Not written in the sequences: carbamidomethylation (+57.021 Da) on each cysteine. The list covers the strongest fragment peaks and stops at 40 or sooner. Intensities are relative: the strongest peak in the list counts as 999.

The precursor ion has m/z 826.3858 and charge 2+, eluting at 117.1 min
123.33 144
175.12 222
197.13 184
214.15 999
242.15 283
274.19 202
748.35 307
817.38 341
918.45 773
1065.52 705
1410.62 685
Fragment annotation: y1 = 175.12, a2 = 214.15, b2 = 242.15, y2 = 274.19, y6 = 748.35, prec-18(2+) = 817.38, y8 = 918.45, y9 = 1065.52, y12 = 1410.62
Suggested sequence: QIANCFGITDEEVR
Probability: 90%
Formula: C69H110N20O25S
Mass error: -6.1 ppm
Bond coverage: 6 of 13
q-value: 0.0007

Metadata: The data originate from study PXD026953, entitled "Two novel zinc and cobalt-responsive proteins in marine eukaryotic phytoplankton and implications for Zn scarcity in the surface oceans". The study asks how marine diatoms respond at the proteome level to scarce zinc and cobalt, and identifies two Zn/Co responsive proteins (ZCRP-A and ZCRP-B). In this dataset, Thalassiosira pseudonana cultures grown with added zinc (no cobalt) or with a range of added cobalt (no zinc) were analysed by label-free global proteomics. The sample: organism: Thalassiosira pseudonana; strain: CCMP1335; material: whole cells; treatment: zinc added (no cobalt); time: log phase; medium: EDTA-buffered trace metal seawater medium. The digestion used trypsin. Data acquired on Q Exactive.